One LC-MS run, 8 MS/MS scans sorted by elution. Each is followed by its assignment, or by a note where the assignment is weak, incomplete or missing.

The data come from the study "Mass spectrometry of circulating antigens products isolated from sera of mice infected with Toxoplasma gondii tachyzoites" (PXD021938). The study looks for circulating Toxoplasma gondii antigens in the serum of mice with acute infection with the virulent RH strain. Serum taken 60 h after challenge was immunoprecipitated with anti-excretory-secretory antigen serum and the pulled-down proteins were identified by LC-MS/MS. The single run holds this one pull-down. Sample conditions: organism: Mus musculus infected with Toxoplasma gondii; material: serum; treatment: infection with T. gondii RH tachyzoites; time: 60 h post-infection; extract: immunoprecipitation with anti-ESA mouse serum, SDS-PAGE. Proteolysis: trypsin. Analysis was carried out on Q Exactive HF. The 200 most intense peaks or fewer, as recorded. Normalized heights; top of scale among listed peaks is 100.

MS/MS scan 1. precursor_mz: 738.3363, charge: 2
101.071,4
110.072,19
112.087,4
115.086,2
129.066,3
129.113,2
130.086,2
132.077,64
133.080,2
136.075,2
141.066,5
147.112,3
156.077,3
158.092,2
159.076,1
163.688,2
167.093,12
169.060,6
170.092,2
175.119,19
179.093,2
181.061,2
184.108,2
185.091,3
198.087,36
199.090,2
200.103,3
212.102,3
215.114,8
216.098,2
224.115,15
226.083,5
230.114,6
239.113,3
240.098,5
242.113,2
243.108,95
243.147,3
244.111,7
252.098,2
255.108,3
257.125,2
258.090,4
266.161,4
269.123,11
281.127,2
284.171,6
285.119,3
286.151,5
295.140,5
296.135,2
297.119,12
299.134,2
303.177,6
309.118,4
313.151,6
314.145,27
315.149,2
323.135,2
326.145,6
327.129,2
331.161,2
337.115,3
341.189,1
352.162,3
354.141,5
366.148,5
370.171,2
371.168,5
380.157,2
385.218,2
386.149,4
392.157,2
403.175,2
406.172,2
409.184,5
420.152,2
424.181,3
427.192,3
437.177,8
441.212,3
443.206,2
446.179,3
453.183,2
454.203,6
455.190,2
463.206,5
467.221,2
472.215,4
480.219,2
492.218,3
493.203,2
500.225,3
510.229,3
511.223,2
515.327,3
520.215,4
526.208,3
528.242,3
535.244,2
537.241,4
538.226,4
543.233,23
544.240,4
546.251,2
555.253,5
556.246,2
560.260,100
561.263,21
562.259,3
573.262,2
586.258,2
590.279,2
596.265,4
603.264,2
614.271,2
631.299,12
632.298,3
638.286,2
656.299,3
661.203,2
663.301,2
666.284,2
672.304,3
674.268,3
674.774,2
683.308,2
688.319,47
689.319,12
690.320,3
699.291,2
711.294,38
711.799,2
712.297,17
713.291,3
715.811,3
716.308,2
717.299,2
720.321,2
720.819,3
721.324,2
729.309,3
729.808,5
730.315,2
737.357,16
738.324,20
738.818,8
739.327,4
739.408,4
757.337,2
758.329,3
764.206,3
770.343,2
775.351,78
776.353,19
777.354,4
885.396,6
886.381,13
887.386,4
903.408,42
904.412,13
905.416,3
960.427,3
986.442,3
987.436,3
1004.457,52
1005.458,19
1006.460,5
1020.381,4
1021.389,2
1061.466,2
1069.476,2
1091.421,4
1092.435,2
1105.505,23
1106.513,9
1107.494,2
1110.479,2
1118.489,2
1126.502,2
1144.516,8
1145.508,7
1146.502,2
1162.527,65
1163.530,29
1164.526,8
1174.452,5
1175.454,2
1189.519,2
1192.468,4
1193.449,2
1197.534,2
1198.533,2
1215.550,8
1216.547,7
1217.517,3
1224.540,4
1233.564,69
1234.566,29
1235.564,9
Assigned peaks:
  175.119 y1 +R
  303.177 y2 +Q
  463.206 y3 +C[+57.0215]
  560.260 y4 +P
  631.299 y5 +A
  688.319 y6 +G
  775.351 y7 +S
  903.408 y8 +Q
  1004.457 y9 +T
  1105.505 y10 +T
  1162.527 y11 +G
  1233.564 y12 +A
  243.108 b2 +[+57.0215]-GQ
  314.145 b3 +A
  371.168 b4 +G
  472.215 b5 +T
  573.262 b6 +T
  158.092 y1-NH3
  446.179 y3-NH3
  543.233 y4-NH3
  614.271 y5-NH3
  757.337 y7-H2O
  758.329 y7-NH3
  885.396 y8-H2O
  886.381 y8-NH3
  443.206 y8-H2O^2+
  986.442 y9-H2O
  987.436 y9-NH3
  1144.516 y11-H2O
  1215.550 y12-H2O
  672.304 y13-H2O^2+
  226.083 b2-NH3
  296.135 b3-H2O
  297.119 b3-NH3
  354.141 b4-NH3
  454.203 b5-H2O
  455.190 b5-NH3
  555.253 b6-H2O
  683.308 b7-H2O
  770.343 b8-H2O
  215.114 a2
  286.151 a3
  129.066 internal AG
  141.066 internal GT-H2O
  159.076 internal GT
  198.087 internal QS-H2O
  200.103 internal QA
  212.102 internal TQ-H2O
  216.098 internal QS
  230.114 internal TQ
  257.125 internal QAG
  258.090 internal PC[+57.0215]
  313.151 internal SGAP
  331.161 internal TTQ
  386.149 internal PC[+57.0215]Q
  101.071 immonium Q
  112.087 immonium R-NH3
  129.113 immonium R
  199.090 internal QS-H2O iso1
  244.111 b2 iso1
  315.149 b3 iso1
  544.240 y4-NH3 iso1
  561.263 y4 iso1
  632.298 y5 iso1
  689.319 y6 iso1
  690.320 y6 iso2
  776.353 y7 iso1
  777.354 y7 iso2
  887.386 y8-NH3 iso1
  904.412 y8 iso1
  905.416 y8 iso2
  1005.458 y9 iso1
  1006.460 y9 iso2
  1106.513 y10 iso1
  1163.530 y11 iso1
  1164.526 y11 iso2
  1216.547 y12-H2O iso1
  1234.566 y12 iso1
  1235.564 y12 iso2
First choice: [+57.0215]-GQAGTTQSGAPC[+57.0215]QR
Assignment confidence: fair

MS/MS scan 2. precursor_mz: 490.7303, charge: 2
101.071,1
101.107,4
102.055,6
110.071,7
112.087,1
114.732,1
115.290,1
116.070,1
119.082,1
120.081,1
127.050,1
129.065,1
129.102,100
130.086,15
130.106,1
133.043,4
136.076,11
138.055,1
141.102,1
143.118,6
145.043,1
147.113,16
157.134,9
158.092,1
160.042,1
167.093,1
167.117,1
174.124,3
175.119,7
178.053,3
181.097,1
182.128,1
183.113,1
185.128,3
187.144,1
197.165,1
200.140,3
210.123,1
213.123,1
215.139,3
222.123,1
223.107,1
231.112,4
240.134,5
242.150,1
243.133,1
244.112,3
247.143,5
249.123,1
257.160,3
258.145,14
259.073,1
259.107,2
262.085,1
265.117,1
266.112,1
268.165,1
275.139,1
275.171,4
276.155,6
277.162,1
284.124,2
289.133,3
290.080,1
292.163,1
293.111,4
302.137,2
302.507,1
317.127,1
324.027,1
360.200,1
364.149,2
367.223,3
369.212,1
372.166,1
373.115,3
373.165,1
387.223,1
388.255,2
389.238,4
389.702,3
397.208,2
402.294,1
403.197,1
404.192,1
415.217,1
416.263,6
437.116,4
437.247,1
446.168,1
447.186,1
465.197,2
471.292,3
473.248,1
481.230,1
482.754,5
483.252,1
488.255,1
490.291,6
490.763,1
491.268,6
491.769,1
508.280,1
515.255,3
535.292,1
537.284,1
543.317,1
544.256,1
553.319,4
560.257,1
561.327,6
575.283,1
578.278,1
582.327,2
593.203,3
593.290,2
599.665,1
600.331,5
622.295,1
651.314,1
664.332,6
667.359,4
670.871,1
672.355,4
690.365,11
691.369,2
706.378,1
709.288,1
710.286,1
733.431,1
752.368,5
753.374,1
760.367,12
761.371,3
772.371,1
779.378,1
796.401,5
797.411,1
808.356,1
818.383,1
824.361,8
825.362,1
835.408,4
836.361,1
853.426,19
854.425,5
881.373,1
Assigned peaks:
  147.113 y1 +K
  275.171 y2 +Q
  388.255 y3 +I
  535.292 y4 +M[+15.9949]
  664.332 y5 +E
  824.361 y6 +C[+57.0215]
  317.127 b2 +[+57.0215]-VC[+57.0215]
  446.168 b3 +E
  593.203 b4 +M[+15.9949]
  130.086 y1-NH3
  257.160 y2-H2O
  258.145 y2-NH3
  471.292 y4-CH4SO
  600.331 y5-CH4SO
  760.367 y6-CH4SO
  129.102 a1
  289.133 a2
  437.116 internal C[+57.0215]EM[+15.9949]
  101.071 immonium Q
  101.107 immonium K
  102.055 immonium E
  133.043 immonium C(cam)
  130.106 a1 iso1
  761.371 y6-CH4SO iso1
  825.362 y6 iso1
First choice: [+57.0215]-VC[+57.0215]EM[+15.9949]IQK
Assignment confidence: good

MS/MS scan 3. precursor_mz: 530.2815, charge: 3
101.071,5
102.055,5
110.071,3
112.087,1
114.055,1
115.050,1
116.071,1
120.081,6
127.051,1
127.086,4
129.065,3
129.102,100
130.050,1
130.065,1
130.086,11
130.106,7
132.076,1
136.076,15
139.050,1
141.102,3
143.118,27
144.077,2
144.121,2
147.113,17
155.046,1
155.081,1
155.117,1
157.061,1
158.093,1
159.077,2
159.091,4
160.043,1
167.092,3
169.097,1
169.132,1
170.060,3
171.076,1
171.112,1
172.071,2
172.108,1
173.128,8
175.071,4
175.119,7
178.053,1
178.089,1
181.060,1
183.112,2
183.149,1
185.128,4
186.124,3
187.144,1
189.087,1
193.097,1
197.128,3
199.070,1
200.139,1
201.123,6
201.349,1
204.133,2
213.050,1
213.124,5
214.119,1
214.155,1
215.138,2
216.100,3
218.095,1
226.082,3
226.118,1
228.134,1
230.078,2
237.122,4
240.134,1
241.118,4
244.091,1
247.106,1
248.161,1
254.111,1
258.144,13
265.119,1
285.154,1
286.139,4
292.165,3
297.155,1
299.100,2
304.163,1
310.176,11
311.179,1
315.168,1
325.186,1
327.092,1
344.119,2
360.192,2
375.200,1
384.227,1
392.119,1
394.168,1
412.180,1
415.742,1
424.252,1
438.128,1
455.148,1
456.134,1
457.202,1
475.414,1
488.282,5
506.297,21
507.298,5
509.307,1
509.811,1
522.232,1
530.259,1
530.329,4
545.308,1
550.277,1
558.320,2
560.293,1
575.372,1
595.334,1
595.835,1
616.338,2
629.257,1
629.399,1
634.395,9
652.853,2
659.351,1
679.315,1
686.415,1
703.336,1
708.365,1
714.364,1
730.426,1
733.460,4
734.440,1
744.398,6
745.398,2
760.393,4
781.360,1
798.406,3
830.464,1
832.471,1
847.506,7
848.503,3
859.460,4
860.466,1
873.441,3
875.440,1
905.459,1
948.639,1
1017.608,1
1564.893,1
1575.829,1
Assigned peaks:
  147.113 y1 +K
  310.176 y2 +Y
  506.297 y4 +PV
  634.395 y5 +K
  733.460 y6 +V
  847.506 y7 +N
  424.252 y7^2+
  1017.608 y9 +GI
  509.307 y9^2+
  595.334 y11^2+ +GD
  286.139 b2 +[+57.0215]-VE
  457.202 b4 +NG
  629.257 b6 +DG
  130.086 y1-NH3
  292.165 y2-H2O
  415.742 y7-NH3^2+
  708.365 y13-NH3^2+
  129.102 a1
  258.144 a2
  143.118 internal GI-CO
  144.077 internal NG-CO
  169.132 internal PV-CO
  171.112 internal GI
  172.071 internal NG
  186.124 internal NV-CO
  197.128 internal PV
  200.139 internal IN-CO
  214.119 internal NV
  226.082 internal EN-H2O
  228.134 internal IN
  230.078 internal GDG
  244.091 internal EN
  285.154 internal GIN
  344.119 internal NGDG
  360.192 internal PVY
  384.227 internal GINV
  102.055 immonium E
  136.076 immonium Y
  144.121 internal GI-CO iso1
  311.179 y2 iso1
  507.298 y4 iso1
  509.811 y9^2+ iso1
  595.835 y11^2+ iso1
  848.503 y7 iso1
First choice: [+57.0215]-VENGDGINVKPVYK
Assignment confidence: tentative
Alternatives: [+57.0215]-VENGDGLNVKPVYK, speculative
The I/L forms fit the peaks equally well.

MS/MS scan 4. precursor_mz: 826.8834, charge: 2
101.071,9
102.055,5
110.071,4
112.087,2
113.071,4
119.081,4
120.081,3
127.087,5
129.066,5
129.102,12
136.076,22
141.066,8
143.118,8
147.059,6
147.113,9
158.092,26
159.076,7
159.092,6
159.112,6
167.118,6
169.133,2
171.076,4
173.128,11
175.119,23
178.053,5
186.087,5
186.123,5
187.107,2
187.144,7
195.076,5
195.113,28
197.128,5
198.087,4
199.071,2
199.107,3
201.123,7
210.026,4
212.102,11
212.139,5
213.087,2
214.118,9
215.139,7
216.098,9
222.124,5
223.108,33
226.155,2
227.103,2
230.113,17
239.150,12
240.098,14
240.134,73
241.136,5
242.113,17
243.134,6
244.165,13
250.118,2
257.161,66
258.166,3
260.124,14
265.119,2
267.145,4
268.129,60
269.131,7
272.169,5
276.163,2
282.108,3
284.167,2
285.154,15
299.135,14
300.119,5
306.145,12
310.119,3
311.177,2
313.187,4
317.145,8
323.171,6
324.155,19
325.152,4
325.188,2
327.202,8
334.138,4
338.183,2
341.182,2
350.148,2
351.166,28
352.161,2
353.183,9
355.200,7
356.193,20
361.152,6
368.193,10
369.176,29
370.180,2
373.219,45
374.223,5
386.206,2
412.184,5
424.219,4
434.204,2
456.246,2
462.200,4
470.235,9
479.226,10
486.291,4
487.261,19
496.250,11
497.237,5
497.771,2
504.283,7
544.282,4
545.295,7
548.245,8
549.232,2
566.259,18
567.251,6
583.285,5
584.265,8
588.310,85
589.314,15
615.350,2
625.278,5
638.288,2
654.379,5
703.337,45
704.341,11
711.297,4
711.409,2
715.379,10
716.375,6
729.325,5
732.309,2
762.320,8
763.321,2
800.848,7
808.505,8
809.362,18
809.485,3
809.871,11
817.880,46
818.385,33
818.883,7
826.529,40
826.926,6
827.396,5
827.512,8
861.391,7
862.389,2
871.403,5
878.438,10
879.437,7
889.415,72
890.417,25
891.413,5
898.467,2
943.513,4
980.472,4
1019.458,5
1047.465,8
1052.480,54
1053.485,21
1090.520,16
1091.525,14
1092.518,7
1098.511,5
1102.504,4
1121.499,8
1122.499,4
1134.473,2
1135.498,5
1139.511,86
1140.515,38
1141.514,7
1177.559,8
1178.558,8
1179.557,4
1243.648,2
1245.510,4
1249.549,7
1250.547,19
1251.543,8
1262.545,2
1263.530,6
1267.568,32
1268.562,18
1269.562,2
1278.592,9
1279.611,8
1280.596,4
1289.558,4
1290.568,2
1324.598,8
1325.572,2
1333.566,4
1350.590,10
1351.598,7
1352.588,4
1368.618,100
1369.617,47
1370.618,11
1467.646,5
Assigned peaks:
  175.119 y1 +R
  276.163 y2 +T
  373.219 y3 +P
  487.261 y4 +N
  588.310 y5 +T
  703.337 y6 +D
  889.415 y7 +W
  1052.480 y8 +Y
  1139.511 y9 +S
  1267.568 y10 +Q
  1368.618 y11 +T
  186.087 b1 +[+57.0215]-Q
  285.154 b2 +V
  386.206 b3 +T
  356.193 y3-NH3
  470.235 y4-NH3
  871.403 y7-H2O
  1121.499 y9-H2O
  1249.549 y10-H2O
  1250.547 y10-NH3
  625.278 y10-H2O^2+
  267.145 b2-H2O
  268.129 b2-NH3
  368.193 b3-H2O
  369.176 b3-NH3
  496.250 b4-H2O
  497.237 b4-NH3
  583.285 b5-H2O
  584.265 b5-NH3
  1262.545 b10-H2O
  1263.530 b10-NH3
  158.092 a1
  257.161 a2
  817.880 prec-H2O^2+
  173.128 internal VT-CO
  198.087 internal QS-H2O
  199.107 internal PT
  201.123 internal VT
  212.102 internal NP
  216.098 internal QS
  230.113 internal TQ
  299.135 internal TQS-H2O
  317.145 internal TQS
  350.148 internal YW
  101.071 immonium Q
  112.087 immonium R-NH3
  136.076 immonium Y
  159.092 immonium W
  258.166 a2 iso1
  269.131 b2-NH3 iso1
  370.180 b3-NH3 iso1
  374.223 y3 iso1
  589.314 y5 iso1
  704.341 y6 iso1
  818.385 prec-H2O^2+ iso1
  818.883 prec-H2O^2+ iso2
  890.417 y7 iso1
  891.413 y7 iso2
  1053.485 y8 iso1
  1122.499 y9-H2O iso1
  1140.515 y9 iso1
  1141.514 y9 iso2
  1251.543 y10-NH3 iso1
  1268.562 y10 iso1
  1269.562 y10 iso2
  1369.617 y11 iso1
  1370.618 y11 iso2
First choice: [+57.0215]-QVTQSYWDTNPTR
Assignment confidence: tentative

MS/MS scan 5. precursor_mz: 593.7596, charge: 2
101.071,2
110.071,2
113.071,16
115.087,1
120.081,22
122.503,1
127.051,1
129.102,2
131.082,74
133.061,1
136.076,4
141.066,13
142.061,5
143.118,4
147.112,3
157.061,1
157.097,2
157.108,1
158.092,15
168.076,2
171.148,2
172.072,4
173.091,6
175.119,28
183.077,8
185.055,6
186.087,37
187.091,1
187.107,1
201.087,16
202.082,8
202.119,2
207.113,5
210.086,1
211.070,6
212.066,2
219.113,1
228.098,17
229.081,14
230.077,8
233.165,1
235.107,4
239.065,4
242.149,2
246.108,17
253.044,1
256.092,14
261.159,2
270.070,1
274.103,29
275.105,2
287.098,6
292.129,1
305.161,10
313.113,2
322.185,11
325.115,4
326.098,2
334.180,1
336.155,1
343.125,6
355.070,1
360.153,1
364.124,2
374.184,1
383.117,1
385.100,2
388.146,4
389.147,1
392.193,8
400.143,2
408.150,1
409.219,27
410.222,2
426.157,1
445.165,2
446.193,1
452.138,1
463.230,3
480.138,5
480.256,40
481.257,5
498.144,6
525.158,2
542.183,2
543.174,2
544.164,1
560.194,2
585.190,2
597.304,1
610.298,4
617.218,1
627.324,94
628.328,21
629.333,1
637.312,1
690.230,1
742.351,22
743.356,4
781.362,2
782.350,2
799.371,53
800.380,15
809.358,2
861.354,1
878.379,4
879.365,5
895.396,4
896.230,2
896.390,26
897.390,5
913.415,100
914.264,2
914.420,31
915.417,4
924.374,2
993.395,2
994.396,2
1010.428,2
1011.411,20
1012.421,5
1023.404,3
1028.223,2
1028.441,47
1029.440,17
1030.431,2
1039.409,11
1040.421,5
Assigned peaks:
  175.119 y1 +R
  322.185 y2 +F
  409.219 y3 +S
  480.256 y4 +A
  627.324 y5 +F
  742.351 y6 +D
  799.371 y7 +G
  913.415 y8 +N
  1028.441 y9 +D
  274.103 b2 +[+57.0215]-TD
  388.146 b3 +N
  445.165 b4 +G
  560.194 b5 +D
  157.108 y1-H2O
  158.092 y1-NH3
  305.161 y2-NH3
  392.193 y3-NH3
  463.230 y4-NH3
  610.298 y5-NH3
  781.362 y7-H2O
  782.350 y7-NH3
  896.390 y8-NH3
  1010.428 y9-H2O
  1011.411 y9-NH3
  256.092 b2-H2O
  542.183 b5-H2O
  690.230 b6-NH3
  994.396 b9-H2O
  131.082 a1
  246.108 a2
  360.153 a3
  172.072 internal NG
  202.082 internal DN-CO
  207.113 internal SF-CO
  219.113 internal FA
  230.077 internal DN
  235.107 internal SF
  287.098 internal DNG
  120.081 immonium F
  275.105 b2 iso1
  389.147 b3 iso1
  410.222 y3 iso1
  481.257 y4 iso1
  628.328 y5 iso1
  629.333 y5 iso2
  743.356 y6 iso1
  800.380 y7 iso1
  897.390 y8-NH3 iso1
  914.420 y8 iso1
  915.417 y8 iso2
  1012.421 y9-NH3 iso1
  1029.440 y9 iso1
First choice: [+57.0215]-TDNGDFASFR
Assignment confidence: good

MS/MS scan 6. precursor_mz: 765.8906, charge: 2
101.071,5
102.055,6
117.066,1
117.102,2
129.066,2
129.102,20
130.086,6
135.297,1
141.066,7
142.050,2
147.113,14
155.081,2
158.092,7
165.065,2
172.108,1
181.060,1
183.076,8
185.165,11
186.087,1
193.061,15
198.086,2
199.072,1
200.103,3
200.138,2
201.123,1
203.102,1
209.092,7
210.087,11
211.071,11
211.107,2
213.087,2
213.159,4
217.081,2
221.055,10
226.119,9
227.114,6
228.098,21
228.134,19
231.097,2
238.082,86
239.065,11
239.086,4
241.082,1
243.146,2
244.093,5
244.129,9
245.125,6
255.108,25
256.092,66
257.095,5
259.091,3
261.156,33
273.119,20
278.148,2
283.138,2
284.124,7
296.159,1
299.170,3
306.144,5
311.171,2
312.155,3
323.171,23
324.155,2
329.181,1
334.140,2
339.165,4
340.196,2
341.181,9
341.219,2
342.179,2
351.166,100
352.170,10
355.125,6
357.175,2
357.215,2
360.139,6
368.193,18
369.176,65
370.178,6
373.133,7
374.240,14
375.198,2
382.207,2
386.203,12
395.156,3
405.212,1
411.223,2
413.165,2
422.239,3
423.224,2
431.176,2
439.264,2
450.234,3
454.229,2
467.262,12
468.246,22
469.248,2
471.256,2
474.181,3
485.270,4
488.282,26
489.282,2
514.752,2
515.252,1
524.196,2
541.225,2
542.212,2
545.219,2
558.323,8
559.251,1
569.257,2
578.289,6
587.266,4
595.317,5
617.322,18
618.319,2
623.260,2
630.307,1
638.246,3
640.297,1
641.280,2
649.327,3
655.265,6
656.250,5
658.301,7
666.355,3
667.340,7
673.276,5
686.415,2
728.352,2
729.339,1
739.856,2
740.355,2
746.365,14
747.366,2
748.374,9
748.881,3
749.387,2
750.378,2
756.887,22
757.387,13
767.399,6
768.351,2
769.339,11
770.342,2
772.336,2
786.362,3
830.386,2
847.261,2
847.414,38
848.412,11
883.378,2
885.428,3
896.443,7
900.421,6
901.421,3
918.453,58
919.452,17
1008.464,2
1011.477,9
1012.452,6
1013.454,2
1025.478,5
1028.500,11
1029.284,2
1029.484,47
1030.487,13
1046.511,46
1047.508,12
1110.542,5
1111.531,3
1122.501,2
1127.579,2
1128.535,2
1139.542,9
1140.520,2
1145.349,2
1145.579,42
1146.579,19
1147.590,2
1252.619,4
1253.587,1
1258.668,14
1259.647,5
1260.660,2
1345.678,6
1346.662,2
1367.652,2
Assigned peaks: -
First choice: not identified

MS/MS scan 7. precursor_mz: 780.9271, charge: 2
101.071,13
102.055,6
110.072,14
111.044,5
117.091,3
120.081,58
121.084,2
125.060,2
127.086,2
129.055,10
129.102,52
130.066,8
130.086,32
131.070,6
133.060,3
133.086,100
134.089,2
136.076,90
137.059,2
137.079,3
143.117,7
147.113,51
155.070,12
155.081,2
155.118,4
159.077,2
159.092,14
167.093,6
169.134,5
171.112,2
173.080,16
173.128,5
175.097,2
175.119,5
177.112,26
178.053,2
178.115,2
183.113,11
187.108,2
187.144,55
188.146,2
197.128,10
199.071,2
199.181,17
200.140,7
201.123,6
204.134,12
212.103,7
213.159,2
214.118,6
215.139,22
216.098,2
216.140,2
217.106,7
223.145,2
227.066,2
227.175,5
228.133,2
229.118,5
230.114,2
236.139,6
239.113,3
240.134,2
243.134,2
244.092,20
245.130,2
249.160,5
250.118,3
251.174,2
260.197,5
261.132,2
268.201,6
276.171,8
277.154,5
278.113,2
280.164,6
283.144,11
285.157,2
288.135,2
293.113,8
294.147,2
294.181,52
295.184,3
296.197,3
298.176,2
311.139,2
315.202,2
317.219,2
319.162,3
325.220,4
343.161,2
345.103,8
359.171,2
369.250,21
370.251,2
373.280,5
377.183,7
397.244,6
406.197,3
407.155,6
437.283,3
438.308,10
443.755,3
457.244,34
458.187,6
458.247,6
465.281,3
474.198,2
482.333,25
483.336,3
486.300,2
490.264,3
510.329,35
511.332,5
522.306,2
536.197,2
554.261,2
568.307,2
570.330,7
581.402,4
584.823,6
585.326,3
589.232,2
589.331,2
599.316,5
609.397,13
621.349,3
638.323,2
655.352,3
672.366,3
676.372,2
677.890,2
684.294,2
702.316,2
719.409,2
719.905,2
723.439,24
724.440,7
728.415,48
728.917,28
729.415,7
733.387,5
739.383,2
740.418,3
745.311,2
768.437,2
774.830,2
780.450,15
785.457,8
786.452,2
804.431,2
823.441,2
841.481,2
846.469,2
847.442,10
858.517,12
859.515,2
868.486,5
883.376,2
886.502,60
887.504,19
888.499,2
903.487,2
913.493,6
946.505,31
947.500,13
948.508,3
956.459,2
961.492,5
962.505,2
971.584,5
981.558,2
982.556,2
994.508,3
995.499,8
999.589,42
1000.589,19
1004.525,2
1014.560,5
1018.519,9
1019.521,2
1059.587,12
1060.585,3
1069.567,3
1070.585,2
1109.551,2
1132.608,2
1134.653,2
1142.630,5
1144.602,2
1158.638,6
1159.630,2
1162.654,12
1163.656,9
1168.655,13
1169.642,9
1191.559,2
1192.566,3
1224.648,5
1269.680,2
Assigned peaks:
  147.113 y1 +K
  294.181 y2 +F
  457.244 y3 +Y
  570.330 y4 +I
  733.387 y5 +Y
  847.442 y6 +N
  946.505 y7 +V
  1059.587 y8 +L
  159.077 b2 +GT
  129.102 y1-H2O
  130.086 y1-NH3
  276.171 y2-H2O
  277.154 y2-NH3
  377.183 internal VNY
  490.264 internal LVNY
  554.261 internal NYIY
  120.081 immonium F
  136.076 immonium Y
  121.084 immonium F iso1
  137.079 immonium Y iso1
  295.184 y2 iso1
  458.247 y3 iso1
  947.500 y7 iso1
  948.508 y7 iso2
  1060.585 y8 iso1
First choice: GTLMVLVNYIYFK
Assignment confidence: firm

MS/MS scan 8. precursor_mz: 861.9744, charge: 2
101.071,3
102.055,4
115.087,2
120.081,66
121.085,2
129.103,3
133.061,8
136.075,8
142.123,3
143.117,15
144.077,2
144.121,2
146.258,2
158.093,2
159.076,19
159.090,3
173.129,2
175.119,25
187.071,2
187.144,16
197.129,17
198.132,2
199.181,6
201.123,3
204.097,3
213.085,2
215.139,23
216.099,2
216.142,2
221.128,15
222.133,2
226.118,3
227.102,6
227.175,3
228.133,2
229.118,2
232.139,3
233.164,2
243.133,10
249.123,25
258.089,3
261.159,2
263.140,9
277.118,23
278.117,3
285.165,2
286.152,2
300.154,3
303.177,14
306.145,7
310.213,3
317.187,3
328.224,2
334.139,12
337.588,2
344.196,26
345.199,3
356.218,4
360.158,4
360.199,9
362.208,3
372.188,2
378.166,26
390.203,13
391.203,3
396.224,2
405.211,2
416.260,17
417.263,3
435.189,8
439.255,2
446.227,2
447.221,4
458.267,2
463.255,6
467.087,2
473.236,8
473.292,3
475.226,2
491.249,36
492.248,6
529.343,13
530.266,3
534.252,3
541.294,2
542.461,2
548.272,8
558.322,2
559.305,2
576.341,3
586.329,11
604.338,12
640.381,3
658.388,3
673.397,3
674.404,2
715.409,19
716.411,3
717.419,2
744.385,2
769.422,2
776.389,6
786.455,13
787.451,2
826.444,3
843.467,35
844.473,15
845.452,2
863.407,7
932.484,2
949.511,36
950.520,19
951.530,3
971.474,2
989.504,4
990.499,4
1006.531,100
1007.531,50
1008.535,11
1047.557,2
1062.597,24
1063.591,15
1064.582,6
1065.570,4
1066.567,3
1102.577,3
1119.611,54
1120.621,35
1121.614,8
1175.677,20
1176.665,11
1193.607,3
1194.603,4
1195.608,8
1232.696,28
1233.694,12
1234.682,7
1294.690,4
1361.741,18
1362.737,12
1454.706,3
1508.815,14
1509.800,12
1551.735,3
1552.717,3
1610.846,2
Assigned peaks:
  175.119 y1 +R
  303.177 y2 +Q
  416.260 y3 +L
  529.343 y4 +L
  715.409 y5 +E[+57.0215]
  843.467 y6 +Q
  1006.531 y7 +Y
  1119.611 y8 +I
  1232.696 y9 +L
  1361.741 y10 +E
  1508.815 y11 +F
  215.139 b2 +IT
  362.208 b3 +F
  491.249 b4 +E
  604.338 b5 +L
  1194.603 b9
  158.093 y1-NH3
  285.165 y2-H2O
  286.152 y2-NH3
  826.444 y6-NH3
  989.504 y7-NH3
  197.129 b2-H2O
  344.196 b3-H2O
  473.236 b4-H2O
  586.329 b5-H2O
  187.144 a2
  463.255 a4
  576.341 a5
  199.181 internal LI-CO
  221.128 internal TF-CO
  227.175 internal LI
  243.133 internal EL
  249.123 internal TF
  277.118 internal FE
  300.154 internal E[+57.0215]L
  356.218 internal ELI
  360.158 internal TFE-H2O
  372.188 internal FEL-H2O
  378.166 internal TFE
  390.203 internal FEL
  405.211 internal IYQ
  541.294 internal QE[+57.0215]LL
  101.071 immonium Q
  102.055 immonium E
  120.081 immonium F
  136.075 immonium Y
  121.085 immonium F iso1
  198.132 b2-H2O iso1
  216.142 b2 iso1
  222.133 internal TF-CO iso1
  345.199 b3-H2O iso1
  391.203 internal FEL iso1
  417.263 y3 iso1
  492.248 b4 iso1
  716.411 y5 iso1
  717.419 y5 iso2
  844.473 y6 iso1
  990.499 y7-NH3 iso1
  1007.531 y7 iso1
  1008.535 y7 iso2
  1120.621 y8 iso1
  1233.694 y9 iso1
  1362.737 y10 iso1
First choice: ITFELIYQE[+57.0215]LLQR
Assignment confidence: fair